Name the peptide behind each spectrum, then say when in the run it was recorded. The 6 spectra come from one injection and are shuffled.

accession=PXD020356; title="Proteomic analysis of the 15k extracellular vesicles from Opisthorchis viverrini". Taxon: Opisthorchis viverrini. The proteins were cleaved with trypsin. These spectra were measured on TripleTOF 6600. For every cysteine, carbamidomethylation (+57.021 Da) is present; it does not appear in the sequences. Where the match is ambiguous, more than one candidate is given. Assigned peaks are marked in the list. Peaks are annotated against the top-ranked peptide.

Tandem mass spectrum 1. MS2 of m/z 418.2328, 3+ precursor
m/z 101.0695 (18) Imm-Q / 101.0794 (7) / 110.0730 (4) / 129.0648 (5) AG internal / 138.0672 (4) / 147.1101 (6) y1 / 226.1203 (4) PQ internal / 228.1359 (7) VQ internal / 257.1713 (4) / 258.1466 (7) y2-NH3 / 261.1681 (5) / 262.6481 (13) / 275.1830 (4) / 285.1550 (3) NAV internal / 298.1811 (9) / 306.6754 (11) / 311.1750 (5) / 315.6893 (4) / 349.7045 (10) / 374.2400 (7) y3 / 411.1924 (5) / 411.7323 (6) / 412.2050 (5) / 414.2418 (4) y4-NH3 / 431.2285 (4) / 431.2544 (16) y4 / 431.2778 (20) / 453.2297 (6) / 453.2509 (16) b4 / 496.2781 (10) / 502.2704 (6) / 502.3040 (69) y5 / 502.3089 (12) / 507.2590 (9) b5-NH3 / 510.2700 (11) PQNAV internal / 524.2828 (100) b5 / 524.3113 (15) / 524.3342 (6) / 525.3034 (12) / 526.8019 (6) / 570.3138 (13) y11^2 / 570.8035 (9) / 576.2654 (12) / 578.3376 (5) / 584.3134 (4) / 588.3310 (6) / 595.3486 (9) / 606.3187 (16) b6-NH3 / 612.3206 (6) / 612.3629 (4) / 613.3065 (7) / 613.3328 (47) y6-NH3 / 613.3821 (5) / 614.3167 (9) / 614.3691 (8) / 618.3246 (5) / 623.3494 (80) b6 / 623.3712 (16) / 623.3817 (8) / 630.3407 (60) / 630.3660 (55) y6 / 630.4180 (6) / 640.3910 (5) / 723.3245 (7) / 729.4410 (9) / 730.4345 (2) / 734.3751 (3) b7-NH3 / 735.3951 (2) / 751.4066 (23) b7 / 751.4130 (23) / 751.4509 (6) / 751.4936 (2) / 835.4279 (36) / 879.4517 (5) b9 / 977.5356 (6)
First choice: IPQNAVQAGVQK (90%)
RT (min): 15.6

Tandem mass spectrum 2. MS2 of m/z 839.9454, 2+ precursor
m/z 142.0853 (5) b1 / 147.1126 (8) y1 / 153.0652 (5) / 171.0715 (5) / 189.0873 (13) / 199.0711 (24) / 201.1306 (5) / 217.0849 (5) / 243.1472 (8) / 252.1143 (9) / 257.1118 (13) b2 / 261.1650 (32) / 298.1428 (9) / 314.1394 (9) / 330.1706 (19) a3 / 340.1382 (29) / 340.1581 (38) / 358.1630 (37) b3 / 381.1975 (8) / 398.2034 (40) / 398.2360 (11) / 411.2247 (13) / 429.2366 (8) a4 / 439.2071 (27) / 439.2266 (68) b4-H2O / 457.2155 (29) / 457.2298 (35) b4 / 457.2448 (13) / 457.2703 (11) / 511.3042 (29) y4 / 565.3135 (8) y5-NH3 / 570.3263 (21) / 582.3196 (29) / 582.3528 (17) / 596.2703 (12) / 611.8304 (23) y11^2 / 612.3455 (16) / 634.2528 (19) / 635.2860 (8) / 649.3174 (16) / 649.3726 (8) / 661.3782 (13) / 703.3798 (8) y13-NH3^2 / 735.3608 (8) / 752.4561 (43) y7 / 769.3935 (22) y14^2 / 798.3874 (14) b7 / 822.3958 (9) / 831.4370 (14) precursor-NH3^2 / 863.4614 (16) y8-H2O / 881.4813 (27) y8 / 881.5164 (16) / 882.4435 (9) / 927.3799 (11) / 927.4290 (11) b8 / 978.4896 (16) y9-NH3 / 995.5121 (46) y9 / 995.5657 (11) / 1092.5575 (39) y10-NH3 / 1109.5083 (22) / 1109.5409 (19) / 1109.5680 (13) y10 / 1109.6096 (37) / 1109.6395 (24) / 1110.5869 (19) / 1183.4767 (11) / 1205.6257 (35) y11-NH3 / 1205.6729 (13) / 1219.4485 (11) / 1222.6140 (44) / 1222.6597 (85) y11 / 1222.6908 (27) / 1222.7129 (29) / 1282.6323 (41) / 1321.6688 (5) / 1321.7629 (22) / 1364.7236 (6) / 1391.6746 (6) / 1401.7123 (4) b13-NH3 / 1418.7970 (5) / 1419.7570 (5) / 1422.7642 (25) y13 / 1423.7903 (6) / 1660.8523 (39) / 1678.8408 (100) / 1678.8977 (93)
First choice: (+42.01)-VDTVLNNEGIALHNK (99%)
RT (min): 29.1

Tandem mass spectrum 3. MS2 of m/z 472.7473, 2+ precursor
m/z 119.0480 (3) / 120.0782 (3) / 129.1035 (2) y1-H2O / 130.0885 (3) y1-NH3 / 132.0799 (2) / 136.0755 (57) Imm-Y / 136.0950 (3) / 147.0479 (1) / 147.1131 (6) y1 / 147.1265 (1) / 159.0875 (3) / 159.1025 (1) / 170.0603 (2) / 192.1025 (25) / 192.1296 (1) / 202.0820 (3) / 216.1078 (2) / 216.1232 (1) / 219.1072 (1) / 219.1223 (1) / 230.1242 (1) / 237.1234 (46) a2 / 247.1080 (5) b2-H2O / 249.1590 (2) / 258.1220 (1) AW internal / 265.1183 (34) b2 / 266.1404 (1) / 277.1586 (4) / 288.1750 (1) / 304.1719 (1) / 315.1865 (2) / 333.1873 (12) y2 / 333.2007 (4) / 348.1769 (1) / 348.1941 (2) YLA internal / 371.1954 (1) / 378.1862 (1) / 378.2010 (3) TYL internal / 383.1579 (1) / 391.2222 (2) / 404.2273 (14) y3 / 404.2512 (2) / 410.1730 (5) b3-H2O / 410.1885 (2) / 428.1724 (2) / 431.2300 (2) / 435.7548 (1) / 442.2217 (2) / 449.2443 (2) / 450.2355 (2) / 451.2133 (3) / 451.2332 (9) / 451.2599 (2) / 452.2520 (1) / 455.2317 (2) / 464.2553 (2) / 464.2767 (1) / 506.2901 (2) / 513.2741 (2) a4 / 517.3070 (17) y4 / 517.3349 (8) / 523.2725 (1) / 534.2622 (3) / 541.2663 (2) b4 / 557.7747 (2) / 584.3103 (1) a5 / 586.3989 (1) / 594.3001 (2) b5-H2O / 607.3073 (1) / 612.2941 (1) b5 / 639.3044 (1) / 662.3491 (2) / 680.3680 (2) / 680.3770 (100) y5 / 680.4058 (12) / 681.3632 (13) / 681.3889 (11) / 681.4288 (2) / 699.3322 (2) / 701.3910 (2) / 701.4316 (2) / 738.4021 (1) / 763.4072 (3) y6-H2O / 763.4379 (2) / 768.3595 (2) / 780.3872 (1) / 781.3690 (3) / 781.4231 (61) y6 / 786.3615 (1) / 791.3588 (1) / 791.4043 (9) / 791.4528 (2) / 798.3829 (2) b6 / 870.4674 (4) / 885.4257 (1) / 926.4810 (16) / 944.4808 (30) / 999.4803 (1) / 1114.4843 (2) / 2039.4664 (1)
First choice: YTYLAWK (99%)
RT (min): 25.6

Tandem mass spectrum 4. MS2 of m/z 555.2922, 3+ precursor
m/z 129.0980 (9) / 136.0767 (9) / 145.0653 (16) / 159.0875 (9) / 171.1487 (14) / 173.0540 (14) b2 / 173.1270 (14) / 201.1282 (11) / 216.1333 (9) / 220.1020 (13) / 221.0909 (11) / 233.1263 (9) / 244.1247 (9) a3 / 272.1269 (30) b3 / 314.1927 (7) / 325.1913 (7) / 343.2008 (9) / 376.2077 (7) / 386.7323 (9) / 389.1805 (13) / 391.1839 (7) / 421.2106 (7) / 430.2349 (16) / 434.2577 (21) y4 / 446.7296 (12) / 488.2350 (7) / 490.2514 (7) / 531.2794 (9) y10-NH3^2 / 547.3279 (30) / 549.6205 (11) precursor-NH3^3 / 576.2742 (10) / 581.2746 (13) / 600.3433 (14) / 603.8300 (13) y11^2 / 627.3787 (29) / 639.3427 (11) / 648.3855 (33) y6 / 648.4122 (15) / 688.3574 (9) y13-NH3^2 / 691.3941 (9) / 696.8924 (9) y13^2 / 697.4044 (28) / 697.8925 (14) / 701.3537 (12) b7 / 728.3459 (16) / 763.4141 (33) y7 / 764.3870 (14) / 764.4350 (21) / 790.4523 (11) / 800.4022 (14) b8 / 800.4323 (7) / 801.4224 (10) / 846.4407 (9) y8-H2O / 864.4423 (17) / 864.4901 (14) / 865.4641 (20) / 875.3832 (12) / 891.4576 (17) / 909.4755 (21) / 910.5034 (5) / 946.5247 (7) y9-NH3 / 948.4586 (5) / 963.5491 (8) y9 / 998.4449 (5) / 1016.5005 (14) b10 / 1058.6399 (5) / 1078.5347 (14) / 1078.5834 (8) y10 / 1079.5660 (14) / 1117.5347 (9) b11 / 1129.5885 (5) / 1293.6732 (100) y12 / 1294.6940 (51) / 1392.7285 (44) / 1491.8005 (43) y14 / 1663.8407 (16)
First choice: GDVVSKDVTDTISSIK (99%)
RT (min): 25.7

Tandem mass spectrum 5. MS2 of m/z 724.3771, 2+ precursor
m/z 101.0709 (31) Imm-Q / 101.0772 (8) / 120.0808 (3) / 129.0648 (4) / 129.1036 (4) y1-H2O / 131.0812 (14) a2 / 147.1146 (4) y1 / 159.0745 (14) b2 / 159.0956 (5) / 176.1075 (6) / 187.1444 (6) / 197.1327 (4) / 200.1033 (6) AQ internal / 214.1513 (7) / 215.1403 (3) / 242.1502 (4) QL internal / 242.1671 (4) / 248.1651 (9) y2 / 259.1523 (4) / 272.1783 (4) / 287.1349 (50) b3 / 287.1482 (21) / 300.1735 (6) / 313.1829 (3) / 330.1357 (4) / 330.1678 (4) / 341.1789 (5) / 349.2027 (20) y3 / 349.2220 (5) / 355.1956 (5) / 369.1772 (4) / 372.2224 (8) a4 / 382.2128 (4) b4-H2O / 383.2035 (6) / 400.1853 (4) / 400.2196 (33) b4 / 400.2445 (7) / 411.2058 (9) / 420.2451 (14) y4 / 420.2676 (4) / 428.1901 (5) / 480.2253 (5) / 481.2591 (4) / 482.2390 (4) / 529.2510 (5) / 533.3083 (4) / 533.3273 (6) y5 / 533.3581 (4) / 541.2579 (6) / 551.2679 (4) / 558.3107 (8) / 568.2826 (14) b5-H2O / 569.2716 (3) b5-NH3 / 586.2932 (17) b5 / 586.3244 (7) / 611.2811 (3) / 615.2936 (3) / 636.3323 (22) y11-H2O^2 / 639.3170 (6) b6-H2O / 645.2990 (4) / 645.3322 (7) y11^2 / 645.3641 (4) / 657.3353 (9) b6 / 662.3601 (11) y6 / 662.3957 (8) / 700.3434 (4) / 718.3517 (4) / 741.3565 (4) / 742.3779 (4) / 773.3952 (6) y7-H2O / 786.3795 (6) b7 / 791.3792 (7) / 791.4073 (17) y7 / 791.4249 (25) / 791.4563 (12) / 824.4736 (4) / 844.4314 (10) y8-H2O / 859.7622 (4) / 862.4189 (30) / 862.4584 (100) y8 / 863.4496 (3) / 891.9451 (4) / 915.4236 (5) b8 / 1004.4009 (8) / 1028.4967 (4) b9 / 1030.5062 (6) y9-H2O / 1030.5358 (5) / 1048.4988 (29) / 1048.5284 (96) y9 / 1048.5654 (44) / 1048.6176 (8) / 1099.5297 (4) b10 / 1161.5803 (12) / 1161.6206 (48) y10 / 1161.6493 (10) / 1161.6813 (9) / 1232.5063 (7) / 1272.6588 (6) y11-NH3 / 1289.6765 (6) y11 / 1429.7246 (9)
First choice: SAQLWAEELATTK (99%)
RT (min): 28.3

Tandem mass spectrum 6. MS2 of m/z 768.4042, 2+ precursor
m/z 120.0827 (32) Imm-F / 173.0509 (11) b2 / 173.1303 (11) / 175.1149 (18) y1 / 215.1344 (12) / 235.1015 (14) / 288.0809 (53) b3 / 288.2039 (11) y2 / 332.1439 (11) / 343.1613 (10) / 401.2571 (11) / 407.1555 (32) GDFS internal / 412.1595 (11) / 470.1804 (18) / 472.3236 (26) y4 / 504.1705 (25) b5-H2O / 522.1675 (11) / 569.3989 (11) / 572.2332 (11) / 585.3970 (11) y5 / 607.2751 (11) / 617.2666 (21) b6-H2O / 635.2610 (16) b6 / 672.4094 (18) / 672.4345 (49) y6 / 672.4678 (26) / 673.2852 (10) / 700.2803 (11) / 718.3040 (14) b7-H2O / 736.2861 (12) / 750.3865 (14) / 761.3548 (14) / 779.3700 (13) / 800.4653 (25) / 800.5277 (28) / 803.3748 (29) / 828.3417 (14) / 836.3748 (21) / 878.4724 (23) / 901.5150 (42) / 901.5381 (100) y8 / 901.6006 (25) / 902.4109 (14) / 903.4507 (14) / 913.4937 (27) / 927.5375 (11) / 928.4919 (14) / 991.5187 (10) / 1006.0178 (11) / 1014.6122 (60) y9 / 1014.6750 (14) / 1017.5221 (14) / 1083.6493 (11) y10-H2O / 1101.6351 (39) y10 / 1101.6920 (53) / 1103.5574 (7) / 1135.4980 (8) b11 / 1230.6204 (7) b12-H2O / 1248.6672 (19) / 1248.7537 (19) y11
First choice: DGDFSLTQSLAILR (99%)
RT (min): 35.9